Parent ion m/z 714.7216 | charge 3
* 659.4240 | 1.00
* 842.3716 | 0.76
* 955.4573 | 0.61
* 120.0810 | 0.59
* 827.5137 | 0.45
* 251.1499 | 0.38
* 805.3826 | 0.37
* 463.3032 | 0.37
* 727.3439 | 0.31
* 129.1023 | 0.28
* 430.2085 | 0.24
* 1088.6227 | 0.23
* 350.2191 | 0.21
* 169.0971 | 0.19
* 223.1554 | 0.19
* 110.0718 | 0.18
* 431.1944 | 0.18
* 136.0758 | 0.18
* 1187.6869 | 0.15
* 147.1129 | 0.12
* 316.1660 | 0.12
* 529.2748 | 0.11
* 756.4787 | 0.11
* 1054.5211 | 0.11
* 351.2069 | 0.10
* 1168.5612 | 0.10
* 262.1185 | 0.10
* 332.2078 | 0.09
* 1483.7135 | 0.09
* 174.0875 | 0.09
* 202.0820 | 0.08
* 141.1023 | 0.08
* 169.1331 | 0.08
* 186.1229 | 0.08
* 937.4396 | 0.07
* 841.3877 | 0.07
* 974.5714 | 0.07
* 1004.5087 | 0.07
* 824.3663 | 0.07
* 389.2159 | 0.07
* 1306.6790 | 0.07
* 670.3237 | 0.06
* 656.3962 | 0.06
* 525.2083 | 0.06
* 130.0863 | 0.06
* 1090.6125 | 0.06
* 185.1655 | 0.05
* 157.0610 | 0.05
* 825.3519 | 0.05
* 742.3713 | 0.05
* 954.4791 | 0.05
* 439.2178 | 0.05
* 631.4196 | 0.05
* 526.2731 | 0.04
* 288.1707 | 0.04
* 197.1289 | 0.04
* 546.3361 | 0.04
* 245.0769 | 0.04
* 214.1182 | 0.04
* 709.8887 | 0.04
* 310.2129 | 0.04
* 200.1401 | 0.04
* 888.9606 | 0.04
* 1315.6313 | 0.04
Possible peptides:
- HLVLPVPAFNVIN[+0.9840]GGSHAGNK (prob. 99%)
Error: +2.2 ppm; Matched intensity: 82%; Species: Brachypodium distachyon; Measured neutral mass: 2141.143 Da; Residues the ladder does not order: H1-L2, P5-V6, G15-S16, A18-N20
Identified fragments:
| m/z | ion |
|---|---|
| 147.1129 | y1 |
| 389.2159 | y4 |
| 526.2731 | y5 |
| 670.3237 | y7 |
| 727.3439 | y8 |
| 842.3716 | y9 |
| 955.4573 | y10 |
| 1054.5211 | y11 |
| 1168.5612 | y12 |
| 1315.6313 | y13 |
| 1483.7135 | y15 |
| 742.3713 | y15++ |
| 251.1499 | b2 |
| 350.2191 | b3 |
| 463.3032 | b4 |
| 659.4240 | b6 |
| 756.4787 | b7 |
| 827.5137 | b8 |
| 974.5714 | b9 |
| 1088.6227 | b10 |
| 1187.6869 | b11 |
| 129.1023 | y1-H2O |
| 130.0863 | y1-NH3 |
| 824.3663 | y9-H2O |
| 825.3519 | y9-NH3 |
| 937.4396 | y10-H2O |
| 332.2078 | b3-H2O |
| 223.1554 | a2 |
| 141.1023 | internal PA-CO |
| 169.0971 | internal PA |
| 169.1331 | internal PV-CO |
| 186.1229 | internal NV-CO |
| 197.1289 | internal PV |
| 202.0820 | internal GGS |
| 214.1182 | internal NV |
| 262.1185 | internal FN |
| 310.2129 | internal VLP |
| 316.1660 | internal PAF |
| 430.2085 | internal PAFN |
| 529.2748 | internal PAFNV |
| 110.0718 | imm H |
| 120.0810 | imm F |

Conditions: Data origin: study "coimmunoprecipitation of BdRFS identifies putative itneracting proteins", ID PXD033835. The sample comes from Brachypodium distachyon. Sample details: material: leaf; health: healthy; extract: co-immunoprecipitation eluate, in-gel trypsin digest. Protease for the digest: trypsin. What were the spectra measured on? Q Exactive HF. These are deconvoluted peaks, so an ion of higher charge, the precursor included, can appear at its 1+ m/z.